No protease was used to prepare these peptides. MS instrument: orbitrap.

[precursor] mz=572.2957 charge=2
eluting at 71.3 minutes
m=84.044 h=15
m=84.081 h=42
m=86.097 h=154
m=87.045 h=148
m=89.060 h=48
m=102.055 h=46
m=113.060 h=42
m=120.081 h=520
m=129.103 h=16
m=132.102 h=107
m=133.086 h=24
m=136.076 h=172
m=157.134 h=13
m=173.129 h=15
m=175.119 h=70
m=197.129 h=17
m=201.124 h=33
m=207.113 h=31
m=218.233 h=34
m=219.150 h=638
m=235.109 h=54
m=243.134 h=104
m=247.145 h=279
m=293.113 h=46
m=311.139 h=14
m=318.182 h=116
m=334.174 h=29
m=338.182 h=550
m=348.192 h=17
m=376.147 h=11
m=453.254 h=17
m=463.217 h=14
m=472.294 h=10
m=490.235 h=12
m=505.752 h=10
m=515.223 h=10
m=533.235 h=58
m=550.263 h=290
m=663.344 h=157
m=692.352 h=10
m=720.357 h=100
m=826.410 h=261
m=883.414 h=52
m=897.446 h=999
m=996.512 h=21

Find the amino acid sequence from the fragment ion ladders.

A neutral mass of 1142.577 Da follows from the precursor at m/z 572.2957 with charge 2+.

Start at 19.018 (water plus a proton) and follow the y series from the C-terminus:
y1 175.119: +156.101 = R
y2 338.182: +163.063 = Y
y4 550.263: +212.081 = tentatively D + P, order unknown
y5 663.344: +113.081 = L/I
y6 826.410: +163.066 = Y
y7 897.446: +71.036 = A
y8 996.512: +99.066 = V
Intact peptide (MH+) less the final y ion: 147.07 = F

b series, read from the N-terminus, starting from a proton (1.007):
b2 247.145: +246.138 = tentatively F + V, order unknown
b3 318.182: +71.037 = A

Putting the steps together: FVAYL{212.081}YR. This is not a full sequence. Leu and Ile weigh the same, so both are written L.

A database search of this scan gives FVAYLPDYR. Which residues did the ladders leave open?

212.081 Da is PD, whose residues add up to 212.080.
Its calculated mass is 1142.576 Da, and the precursor gives 1142.577.

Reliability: 99%
Assigned peaks:
175.119	y1
338.182	y2
550.263	y4
663.344	y5
826.410	y6
897.446	y7
996.512	y8
247.145	b2
318.182	b3
533.235	y4-NH3
219.150	a2
207.113	AY-CO internal
235.109	AY internal
334.174	VAY internal
348.192	AYL internal
376.147	PDY internal
86.097	imm. L/I
120.081	imm. F
136.076	imm. Y